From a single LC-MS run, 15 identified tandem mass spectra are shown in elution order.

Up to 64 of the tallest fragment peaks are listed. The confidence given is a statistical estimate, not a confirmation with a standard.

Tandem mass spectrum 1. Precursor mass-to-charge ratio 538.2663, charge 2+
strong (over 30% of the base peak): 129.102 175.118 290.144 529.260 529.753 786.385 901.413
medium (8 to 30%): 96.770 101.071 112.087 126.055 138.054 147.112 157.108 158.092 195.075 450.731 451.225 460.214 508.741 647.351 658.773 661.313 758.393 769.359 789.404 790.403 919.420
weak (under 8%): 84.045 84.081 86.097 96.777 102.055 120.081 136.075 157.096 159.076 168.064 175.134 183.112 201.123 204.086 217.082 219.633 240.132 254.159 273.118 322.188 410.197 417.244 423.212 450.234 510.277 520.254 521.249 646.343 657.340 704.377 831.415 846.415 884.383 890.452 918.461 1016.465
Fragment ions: 175.118 [y1 +R]; 290.144 [y2 +D]; 919.420 [y7]; 460.214 [y7(2+)]; 254.159 [b2 +RP]; 510.277 [b4 +QQ]; 657.340 [b5 +F]; 786.385 [b6 +E]; 901.413 [b7 +D]; 157.108 [y1-18]; 158.092 [y1-17]; 273.118 [y2-17]; 769.359 [b6-17]; 884.383 [b7-17]; 758.393 [a6]; 529.260 [precursor-18(2+)]; 529.753 [precursor-17(2+)]; 84.045 [imm E-18]; 101.071 [imm Q]; 102.055 [imm E]; 112.087 [imm R-17]; 120.081 [imm F]
Ranked matches:
- RPQQFEDR (secure)
Backbone bonds with an ion: 6 of 7
Precursor neutral mass: 1074.518 Da

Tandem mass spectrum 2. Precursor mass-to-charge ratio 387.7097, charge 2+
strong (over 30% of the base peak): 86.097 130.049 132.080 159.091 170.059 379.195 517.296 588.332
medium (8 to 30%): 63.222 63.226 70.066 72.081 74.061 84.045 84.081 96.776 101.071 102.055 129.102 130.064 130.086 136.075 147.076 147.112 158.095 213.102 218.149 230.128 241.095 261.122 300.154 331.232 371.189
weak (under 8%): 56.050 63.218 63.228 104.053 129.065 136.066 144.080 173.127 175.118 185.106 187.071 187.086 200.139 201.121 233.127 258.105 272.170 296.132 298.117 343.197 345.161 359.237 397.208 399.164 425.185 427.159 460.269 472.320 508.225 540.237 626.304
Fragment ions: 147.112 [y1 +K]; 218.149 [y2 +A]; 331.232 [y3 +L]; 460.269 [y4 +E]; 517.296 [y5 +G]; 588.332 [y6 +A]; 129.102 [y1-18]; 130.086 [y1-17]; 200.139 [y2-18]; 201.121 [y2-17]; 230.128 [a2]; 379.195 [precursor-17(2+)]; 258.105 [int. AGE]; 300.154 [int. GEL]; 371.189 [int. AGEL]; 84.045 [imm E-18]; 84.081 [imm K-17]; 86.097 [imm L/I]; 102.055 [imm E]; 159.091 [imm W]
Ranked matches:
- WAGELAK (secure)
Backbone bonds with an ion: 6 of 6
Precursor neutral mass: 773.405 Da

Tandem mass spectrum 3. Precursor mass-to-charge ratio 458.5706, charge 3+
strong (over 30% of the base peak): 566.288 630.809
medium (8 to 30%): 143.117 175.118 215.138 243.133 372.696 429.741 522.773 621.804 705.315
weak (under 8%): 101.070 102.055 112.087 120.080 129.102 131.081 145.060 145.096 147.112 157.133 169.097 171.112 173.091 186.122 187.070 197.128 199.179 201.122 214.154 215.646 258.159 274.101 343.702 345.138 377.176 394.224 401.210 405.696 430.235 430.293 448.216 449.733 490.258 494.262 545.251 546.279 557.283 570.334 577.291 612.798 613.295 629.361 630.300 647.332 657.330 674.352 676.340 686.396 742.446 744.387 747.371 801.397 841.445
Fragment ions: 175.118 [y1 +R]; 215.646 [y3(2+) +VR]; 674.352 [y5 +ED]; 394.224 [y6(2+) +I]; 429.741 [y7(2+) +A]; 494.262 [y8(2+) +E]; 522.773 [y9(2+) +G]; 566.288 [y10(2+) +S]; 630.809 [y11(2+) +E]; 243.133 [b2 +IE]; 657.330 [y5-17]; 841.445 [y7-17]; 557.283 [y10-18(2+)]; 621.804 [y11-18(2+)]; 215.138 [a2]; 145.060 [int. SG]; 187.070 [int. GE]; 274.101 [int. ESG]; 345.138 [int. SGEA]; 102.055 [imm E]; 112.087 [imm R-17]
Ranked matches:
- IESGEAIEDVRR (secure)
Backbone bonds with an ion: 9 of 11
Precursor neutral mass: 1372.690 Da

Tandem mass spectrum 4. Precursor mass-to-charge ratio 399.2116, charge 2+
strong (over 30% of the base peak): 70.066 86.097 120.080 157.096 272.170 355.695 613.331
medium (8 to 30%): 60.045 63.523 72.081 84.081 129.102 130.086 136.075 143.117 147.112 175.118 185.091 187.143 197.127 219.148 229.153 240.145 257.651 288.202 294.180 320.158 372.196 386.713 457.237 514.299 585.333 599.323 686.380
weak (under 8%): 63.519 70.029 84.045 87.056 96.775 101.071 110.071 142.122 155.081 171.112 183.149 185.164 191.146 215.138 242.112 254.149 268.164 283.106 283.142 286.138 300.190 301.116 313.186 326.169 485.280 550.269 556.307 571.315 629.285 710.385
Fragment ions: 147.112 [y1 +K]; 294.180 [y2 +F]; 457.237 [y3 +Y]; 556.307 [y4 +V]; 613.331 [y5 +G]; 710.385 [y6 +P]; 355.695 [y6(2+)]; 185.091 [b2 +SP]; 242.112 [b3 +G]; 129.102 [y1-18]; 130.086 [y1-17]; 60.045 [a1]; 157.096 [a2]; 155.081 [int. PG]; 254.149 [int. PGV]; 320.158 [int. GVY]; 70.066 [imm P]; 72.081 [imm V]; 84.081 [imm K-17]; 120.080 [imm F]; 136.075 [imm Y]
Ranked matches:
- SPGVYFK (secure)
Backbone bonds with an ion: 6 of 6
Precursor neutral mass: 796.409 Da

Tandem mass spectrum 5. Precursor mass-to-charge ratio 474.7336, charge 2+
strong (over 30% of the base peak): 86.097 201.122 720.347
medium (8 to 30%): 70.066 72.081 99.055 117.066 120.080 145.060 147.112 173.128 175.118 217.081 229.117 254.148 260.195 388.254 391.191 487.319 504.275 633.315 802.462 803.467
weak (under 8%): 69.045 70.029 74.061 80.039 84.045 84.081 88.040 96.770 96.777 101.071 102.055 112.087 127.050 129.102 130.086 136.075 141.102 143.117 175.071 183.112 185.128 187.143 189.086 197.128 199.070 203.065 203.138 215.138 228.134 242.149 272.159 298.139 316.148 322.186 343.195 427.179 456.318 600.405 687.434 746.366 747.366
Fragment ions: 175.118 [y1 +R]; 391.191 [y3 +TD]; 504.275 [y4 +L]; 633.315 [y5 +E]; 720.347 [y6 +S]; 229.117 [b2 +DL]; 316.148 [b3 +S]; 298.139 [b3-18]; 427.179 [b4-18]; 88.040 [a1]; 201.122 [a2]; 187.143 [int. LT-28]; 189.086 [int. SE-28]; 197.128 [int. LT-18]; 199.070 [int. SE-18]; 215.138 [int. LT]; 217.081 [int. SE]; 74.061 [imm T]; 84.045 [imm E-18]; 86.097 [imm L/I]; 102.055 [imm E]; 112.087 [imm R-17]
Ranked matches:
- DLSELTDR (probable)
Backbone bonds with an ion: 5 of 7
Precursor neutral mass: 947.453 Da

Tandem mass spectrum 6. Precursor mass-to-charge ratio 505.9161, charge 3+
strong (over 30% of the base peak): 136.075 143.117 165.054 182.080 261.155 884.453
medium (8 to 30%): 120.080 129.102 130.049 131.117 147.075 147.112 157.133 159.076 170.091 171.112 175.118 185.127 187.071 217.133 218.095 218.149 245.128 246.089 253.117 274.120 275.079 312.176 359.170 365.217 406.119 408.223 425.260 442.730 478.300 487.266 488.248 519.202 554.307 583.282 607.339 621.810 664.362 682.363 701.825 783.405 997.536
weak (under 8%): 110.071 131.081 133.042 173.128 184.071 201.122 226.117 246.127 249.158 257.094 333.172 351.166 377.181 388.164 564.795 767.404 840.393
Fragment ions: 175.118 [y1 +R]; 312.176 [y2 +H]; 425.260 [y3 +L]; 682.363 [y5 +QE]; 783.405 [y6 +T]; 884.453 [y7 +T]; 442.730 [y7(2+)]; 997.536 [y8 +I]; 564.795 [y9(2+) +M]; 621.810 [y10(2+) +N]; 701.825 [y11(2+) +C[+57.0215]]; 274.120 [b2 +LC[+57.0215]]; 388.164 [b3 +N]; 519.202 [b4 +M]; 333.172 [y5-17(2+)]; 246.127 [a2]; 359.170 [int. NMI]; 406.119 [int. C[+57.0215]NM]; 110.071 [imm H]; 133.042 [imm C(cam)]
Ranked matches:
- LC[+57.0215]NMITTQELHR (secure)
Backbone bonds with an ion: 10 of 11
Precursor neutral mass: 1514.726 Da

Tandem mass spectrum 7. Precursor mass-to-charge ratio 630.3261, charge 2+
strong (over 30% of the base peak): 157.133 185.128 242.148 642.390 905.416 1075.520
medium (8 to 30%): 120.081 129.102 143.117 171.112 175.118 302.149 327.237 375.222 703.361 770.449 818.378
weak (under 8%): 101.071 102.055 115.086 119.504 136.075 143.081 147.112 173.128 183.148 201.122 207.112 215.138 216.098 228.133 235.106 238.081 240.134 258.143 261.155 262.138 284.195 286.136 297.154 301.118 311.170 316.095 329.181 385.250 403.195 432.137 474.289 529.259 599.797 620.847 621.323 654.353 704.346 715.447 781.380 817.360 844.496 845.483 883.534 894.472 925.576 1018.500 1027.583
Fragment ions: 147.112 [y1 +K]; 262.138 [y2 +D]; 375.222 [y3 +L]; 474.289 [y4 +V]; 703.361 [y6 +ND]; 818.378 [y7 +D]; 905.416 [y8 +S]; 1018.500 [y9 +L]; 1075.520 [y10 +G]; 185.128 [b2 +AI]; 242.148 [b3 +G]; 129.102 [y1-18]; 529.259 [y10-18(2+)]; 157.133 [a2]; 621.323 [precursor-18(2+)]; 143.117 [int. IG-28]; 171.112 [int. IG]; 173.128 [int. LS-28]; 201.122 [int. LS]; 240.134 [int. GLS-18]; 258.143 [int. GLS]; 284.195 [int. IGL]; 432.137 [int. SDND]
Ranked matches:
- AIGLSDNDVLDK (secure)
Backbone bonds with an ion: 9 of 11
Precursor neutral mass: 1258.638 Da

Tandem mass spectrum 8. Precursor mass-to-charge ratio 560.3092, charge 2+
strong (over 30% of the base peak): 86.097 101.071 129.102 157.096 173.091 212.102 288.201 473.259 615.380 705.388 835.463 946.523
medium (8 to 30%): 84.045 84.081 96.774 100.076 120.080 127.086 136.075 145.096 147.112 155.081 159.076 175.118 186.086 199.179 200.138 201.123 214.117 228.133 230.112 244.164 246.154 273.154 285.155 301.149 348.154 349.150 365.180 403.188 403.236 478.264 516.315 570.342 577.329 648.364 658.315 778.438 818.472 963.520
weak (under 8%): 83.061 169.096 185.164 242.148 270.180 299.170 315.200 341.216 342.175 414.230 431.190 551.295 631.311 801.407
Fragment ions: 175.118 [y1 +R]; 288.201 [y2 +L]; 516.315 [y4 +LD]; 615.380 [y5 +V]; 778.438 [y6 +Y]; 835.463 [y7 +G]; 963.520 [y8 +Q]; 157.096 [b2 +GV]; 285.155 [b3 +Q]; 342.175 [b4 +G]; 473.259 [y8-18(2+)]; 129.102 [a2]; 186.086 [int. QG]; 200.138 [int. VQ-28]; 228.133 [int. VQ]; 349.150 [int. QGY]; 84.045 [imm Q-17]; 86.097 [imm L/I]; 101.071 [imm Q]; 136.075 [imm Y]
Ranked matches:
- GVQGYVLDLR (secure)
Backbone bonds with an ion: 7 of 9
Precursor neutral mass: 1118.604 Da

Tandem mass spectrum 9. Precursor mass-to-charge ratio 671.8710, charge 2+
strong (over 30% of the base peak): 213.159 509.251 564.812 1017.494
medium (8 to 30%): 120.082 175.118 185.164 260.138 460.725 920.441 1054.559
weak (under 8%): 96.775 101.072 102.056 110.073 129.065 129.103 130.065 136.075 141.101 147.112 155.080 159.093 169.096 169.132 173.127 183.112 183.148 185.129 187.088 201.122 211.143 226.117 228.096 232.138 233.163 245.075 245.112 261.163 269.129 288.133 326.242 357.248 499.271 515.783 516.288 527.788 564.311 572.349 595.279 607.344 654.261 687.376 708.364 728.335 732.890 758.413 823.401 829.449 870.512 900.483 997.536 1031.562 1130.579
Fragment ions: 175.118 [y1 +R]; 595.279 [y5]; 708.364 [y6 +L]; 920.441 [y8 +PD]; 460.725 [y8(2+)]; 1017.494 [y9 +P]; 509.251 [y9(2+)]; 1130.579 [y10 +I]; 213.159 [b2 +LV]; 326.242 [b3 +I]; 185.164 [a2]; 183.148 [int. IP-28]; 185.129 [int. LA]; 211.143 [int. IP]; 136.075 [imm Y]
Ranked matches:
- LVIPPDLAYGER (secure)
Backbone bonds with an ion: 6 of 11
Precursor neutral mass: 1341.727 Da

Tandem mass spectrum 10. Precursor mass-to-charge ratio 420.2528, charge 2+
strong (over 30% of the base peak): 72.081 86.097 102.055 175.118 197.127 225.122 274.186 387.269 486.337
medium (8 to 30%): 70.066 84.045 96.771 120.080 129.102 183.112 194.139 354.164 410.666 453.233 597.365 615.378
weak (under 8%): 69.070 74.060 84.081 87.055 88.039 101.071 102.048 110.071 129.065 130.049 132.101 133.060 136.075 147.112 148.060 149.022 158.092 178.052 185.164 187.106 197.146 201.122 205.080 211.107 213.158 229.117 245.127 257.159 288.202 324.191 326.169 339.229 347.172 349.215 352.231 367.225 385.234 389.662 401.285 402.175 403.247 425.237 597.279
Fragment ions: 175.118 [y1 +R]; 274.186 [y2 +V]; 387.269 [y3 +L]; 486.337 [y4 +V]; 615.378 [y5 +E]; 225.122 [b2 +[-17.0265]-QI]; 354.164 [b3 +E]; 453.233 [b4 +V]; 158.092 [y1-17]; 257.159 [y2-17]; 597.365 [y5-18]; 84.045 [a1]; 197.127 [a2]; 326.169 [a3]; 425.237 [a4]; 185.164 [int. VL-28]; 201.122 [int. EV-28]; 211.107 [int. EV-18]; 213.158 [int. VL]; 229.117 [int. EV]; 72.081 [imm V]; 86.097 [imm L/I]; 101.071 [imm Q]; 102.055 [imm E]
Ranked matches:
- [-17.0265]-QIEVLVR (secure)
Backbone bonds with an ion: 5 of 6
Precursor neutral mass: 838.491 Da

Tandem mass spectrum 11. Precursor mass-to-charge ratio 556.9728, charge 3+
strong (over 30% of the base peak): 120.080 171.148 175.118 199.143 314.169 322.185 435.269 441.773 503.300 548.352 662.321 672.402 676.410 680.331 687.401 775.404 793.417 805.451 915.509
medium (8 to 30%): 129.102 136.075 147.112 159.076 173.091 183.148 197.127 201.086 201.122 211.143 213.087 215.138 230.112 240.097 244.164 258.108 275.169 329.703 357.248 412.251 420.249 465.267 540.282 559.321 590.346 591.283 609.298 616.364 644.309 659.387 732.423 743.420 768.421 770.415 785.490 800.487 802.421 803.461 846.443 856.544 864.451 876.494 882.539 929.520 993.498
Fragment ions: 175.118 [y1 +R]; 676.410 [y5]; 805.451 [y6 +E]; 876.494 [y7 +A]; 609.298 [b5]; 680.331 [b6 +A]; 793.417 [b7 +L]; 864.451 [b8 +A]; 993.498 [b9 +E]; 659.387 [y5-17]; 591.283 [b5-18]; 662.321 [b6-18]; 775.404 [b7-18]; 846.443 [b8-18]; 215.138 [a2]; 314.169 [int. LAE]
Ranked matches:
- EIQHTALAEKLLM[+15.9949]R (probable)
Backbone bonds with an ion: 6 of 13
Precursor neutral mass: 1667.897 Da

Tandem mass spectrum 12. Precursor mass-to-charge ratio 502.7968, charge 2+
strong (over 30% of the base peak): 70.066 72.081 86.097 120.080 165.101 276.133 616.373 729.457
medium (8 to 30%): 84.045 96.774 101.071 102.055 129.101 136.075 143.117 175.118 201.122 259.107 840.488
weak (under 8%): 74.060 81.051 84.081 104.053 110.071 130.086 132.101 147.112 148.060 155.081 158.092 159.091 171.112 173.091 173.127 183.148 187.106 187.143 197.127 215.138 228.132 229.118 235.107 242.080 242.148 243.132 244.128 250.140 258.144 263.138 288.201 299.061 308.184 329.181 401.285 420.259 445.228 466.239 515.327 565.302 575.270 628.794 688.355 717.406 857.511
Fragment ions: 175.118 [y1 +R]; 288.201 [y2 +L]; 401.285 [y3 +L]; 515.327 [y4 +N]; 616.373 [y5 +T]; 729.457 [y6 +I]; 857.511 [y7 +Q]; 276.133 [b2 +FQ]; 158.092 [y1-17]; 840.488 [y7-17]; 420.259 [y7-18(2+)]; 259.107 [b2-17]; 187.143 [int. IT-28]; 197.127 [int. IT-18]; 215.138 [int. IT]; 228.132 [int. NL]; 242.148 [int. QI]; 329.181 [int. ITN]; 74.060 [imm T]; 84.045 [imm Q-17]; 86.097 [imm L/I]; 101.071 [imm Q]; 120.080 [imm F]
Ranked matches:
- FQITNLLR (secure)
Backbone bonds with an ion: 7 of 7
Precursor neutral mass: 1003.579 Da

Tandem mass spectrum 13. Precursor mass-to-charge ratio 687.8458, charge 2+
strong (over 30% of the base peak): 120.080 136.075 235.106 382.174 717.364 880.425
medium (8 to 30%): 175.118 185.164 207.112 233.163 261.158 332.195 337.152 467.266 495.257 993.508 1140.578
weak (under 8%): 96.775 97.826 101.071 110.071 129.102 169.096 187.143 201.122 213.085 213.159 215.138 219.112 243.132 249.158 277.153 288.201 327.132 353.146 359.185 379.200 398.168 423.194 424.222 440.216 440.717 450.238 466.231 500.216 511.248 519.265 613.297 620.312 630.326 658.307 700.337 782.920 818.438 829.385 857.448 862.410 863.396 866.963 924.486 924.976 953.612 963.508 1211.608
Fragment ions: 175.118 [y1 +R]; 519.265 [y4 +GWT]; 620.312 [y5 +T]; 717.364 [y6 +P]; 359.185 [y6(2+)]; 880.425 [y7 +Y]; 440.717 [y7(2+)]; 993.508 [y8 +L]; 1140.578 [y9 +F]; 1211.608 [y10 +A]; 235.106 [b2 +YA]; 382.174 [b3 +F]; 495.257 [b4 +L]; 700.337 [y6-17]; 862.410 [y7-18]; 863.396 [y7-17]; 207.112 [a2]; 467.266 [a4]; 219.112 [int. AF]; 233.163 [int. FL-28]; 249.158 [int. LY-28]; 261.158 [int. FL]; 277.153 [int. LY]; 332.195 [int. AFL]; 424.222 [int. FLY]; 120.080 [imm F]; 136.075 [imm Y]
Ranked matches:
- YAFLYPTGWTR (secure)
Backbone bonds with an ion: 8 of 10
Precursor neutral mass: 1373.677 Da

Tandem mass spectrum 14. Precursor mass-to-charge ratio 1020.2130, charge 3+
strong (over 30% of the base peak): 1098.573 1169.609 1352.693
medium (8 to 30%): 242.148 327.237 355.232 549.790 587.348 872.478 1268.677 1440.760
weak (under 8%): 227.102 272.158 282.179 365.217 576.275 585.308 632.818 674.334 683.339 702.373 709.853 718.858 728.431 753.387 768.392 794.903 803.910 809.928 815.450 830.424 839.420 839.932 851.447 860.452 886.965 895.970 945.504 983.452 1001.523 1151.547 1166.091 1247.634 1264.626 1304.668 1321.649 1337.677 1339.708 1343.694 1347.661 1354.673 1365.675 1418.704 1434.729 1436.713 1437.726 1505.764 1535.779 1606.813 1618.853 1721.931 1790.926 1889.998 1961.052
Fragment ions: 587.348 [y5]; 702.373 [y6 +D]; 815.450 [y7 +L]; 872.478 [y8 +G]; 1001.523 [y9 +E]; 1098.573 [y10 +P]; 549.790 [y10(2+)]; 1169.609 [y11 +A]; 585.308 [y11(2+)]; 1268.677 [y12 +V]; 1339.708 [y13 +A]; 1440.760 [y14 +T]; 1721.931 [y17 +PAI]; 1166.091 [y24(2+)]; 1247.634 [y25(2+) +Y]; 1352.693 [y27(2+) +PL]; 242.148 [b3 +AIG]; 355.232 [b4 +L]; 728.431 [b7 +PLY]; 1337.677 [b14]; 1434.729 [b15 +P]; 1505.764 [b16 +A]; 753.387 [b16(2+)]; 1618.853 [b17 +I]; 809.928 [b17(2+)]; 860.452 [b18(2+) +T]; 1790.926 [b19 +A]; 895.970 [b19(2+)]; 1889.998 [b20 +V]; 945.504 [b20(2+)]; 1961.052 [b21 +A]; 1343.694 [y27-18(2+)]; 851.447 [b18-18(2+)]; 886.965 [b19-18(2+)]; 327.237 [a4]; 227.102 [int. PE]; 272.158 [int. TAV]; 282.179 [int. PAI]
Ranked matches:
- AIGLPLYAAEGHGSPAITAVAPEGLDAEVLR (secure)
Backbone bonds with an ion: 17 of 30
Precursor neutral mass: 3057.617 Da

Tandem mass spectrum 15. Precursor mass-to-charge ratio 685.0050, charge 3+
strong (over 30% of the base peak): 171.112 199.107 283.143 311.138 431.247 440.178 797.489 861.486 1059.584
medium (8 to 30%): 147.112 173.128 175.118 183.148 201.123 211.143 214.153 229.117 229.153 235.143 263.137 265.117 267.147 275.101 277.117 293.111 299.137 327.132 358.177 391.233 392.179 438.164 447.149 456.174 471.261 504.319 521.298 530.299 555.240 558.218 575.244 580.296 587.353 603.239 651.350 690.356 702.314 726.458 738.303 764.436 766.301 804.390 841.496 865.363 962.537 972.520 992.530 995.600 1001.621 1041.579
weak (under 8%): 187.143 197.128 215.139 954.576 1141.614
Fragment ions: 147.112 [y1 +K]; 391.233 [y3 +PF]; 504.319 [y4 +L]; 651.350 [y5 +M[+15.9949]]; 764.436 [y6 +I]; 861.486 [y7 +P]; 431.247 [y7(2+)]; 962.537 [y8 +T]; 1059.584 [y9 +P]; 530.299 [y9(2+)]; 311.138 [b2 +YF]; 440.178 [b3 +E]; 603.239 [b4 +Y]; 766.301 [b5 +Y]; 865.363 [b6 +V]; 587.353 [y5-64]; 797.489 [y7-64]; 1041.579 [y9-18]; 521.298 [y9-18(2+)]; 283.143 [a2]; 575.244 [a4]; 171.112 [int. PT-28]; 183.148 [int. PI-28]; 199.107 [int. PT]; 201.123 [int. VE-28]; 211.143 [int. PI]; 229.117 [int. VE]; 235.143 [int. YV-28]; 263.137 [int. YV]; 265.117 [int. EY-28]; 275.101 [int. EY-18]; 277.117 [int. FE]; 293.111 [int. EY]; 299.137 [int. YY-28]; 327.132 [int. YY]; 358.177 [int. PIM[+15.9949]]; 392.179 [int. YVE]; 438.164 [int. EYY-18]; 456.174 [int. EYY]; 471.261 [int. PIM[+15.9949]L]; 555.240 [int. EYYV]
Ranked matches:
- YFEYYVEPTPIM[+15.9949]LPFK (secure)
Backbone bonds with an ion: 13 of 15
Precursor neutral mass: 2051.993 Da

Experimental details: Sample details: organism: Synechococcus; treatment: cyanophage infection. Peptides were generated by digestion with trypsin. Instrument and fragmentation method: Q Exactive, HCD.